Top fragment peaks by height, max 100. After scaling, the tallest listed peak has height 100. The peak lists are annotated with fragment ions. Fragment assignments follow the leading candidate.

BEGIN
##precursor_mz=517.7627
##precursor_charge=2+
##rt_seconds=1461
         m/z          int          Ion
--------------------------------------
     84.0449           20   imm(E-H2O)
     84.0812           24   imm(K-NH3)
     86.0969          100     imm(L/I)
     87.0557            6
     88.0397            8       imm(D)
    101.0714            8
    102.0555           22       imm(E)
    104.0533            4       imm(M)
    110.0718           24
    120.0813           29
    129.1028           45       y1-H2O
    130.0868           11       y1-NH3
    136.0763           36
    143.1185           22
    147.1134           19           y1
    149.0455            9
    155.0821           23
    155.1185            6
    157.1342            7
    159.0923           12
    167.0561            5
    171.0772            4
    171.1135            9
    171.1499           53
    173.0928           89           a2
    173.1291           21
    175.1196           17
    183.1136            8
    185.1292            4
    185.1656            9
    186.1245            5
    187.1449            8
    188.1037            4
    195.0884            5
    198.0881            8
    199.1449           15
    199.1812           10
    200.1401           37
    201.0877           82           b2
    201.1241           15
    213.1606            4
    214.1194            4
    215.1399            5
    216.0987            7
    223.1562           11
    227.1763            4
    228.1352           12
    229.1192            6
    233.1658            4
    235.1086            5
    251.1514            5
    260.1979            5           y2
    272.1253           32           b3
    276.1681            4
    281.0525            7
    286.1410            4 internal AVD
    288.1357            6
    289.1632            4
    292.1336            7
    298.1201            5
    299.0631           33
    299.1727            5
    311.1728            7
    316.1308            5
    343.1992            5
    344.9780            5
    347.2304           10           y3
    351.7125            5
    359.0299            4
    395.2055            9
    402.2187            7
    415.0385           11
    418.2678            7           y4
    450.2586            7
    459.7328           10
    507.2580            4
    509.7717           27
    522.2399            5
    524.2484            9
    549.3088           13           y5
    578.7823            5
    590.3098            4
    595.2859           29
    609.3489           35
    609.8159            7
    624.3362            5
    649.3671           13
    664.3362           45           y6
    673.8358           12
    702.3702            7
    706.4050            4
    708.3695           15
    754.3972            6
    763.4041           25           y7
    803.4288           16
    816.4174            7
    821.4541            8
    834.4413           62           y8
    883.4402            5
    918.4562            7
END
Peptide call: AEAVDMASLK
Match confidence: confident
PTMs: none
Monoisotopic mass: 1033.5114 Da
Explained intensity: 42%
Backbone bonds with an ion: 8 of 9
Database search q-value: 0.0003
Observed mass: 1033.511 Da

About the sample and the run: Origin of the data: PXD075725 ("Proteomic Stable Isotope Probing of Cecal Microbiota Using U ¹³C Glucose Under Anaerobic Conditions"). Conditions of this sample: organism: mouse cecal microbiota; treatment: 100% U-13C glucose labelling; medium: deoxygenated M9 medium with 0.3 g/L sodium thioglycolate; setting: anaerobic incubation. Cleavage enzyme: trypsin. How were the spectra acquired? On Orbitrap Fusion Lumos, using HCD.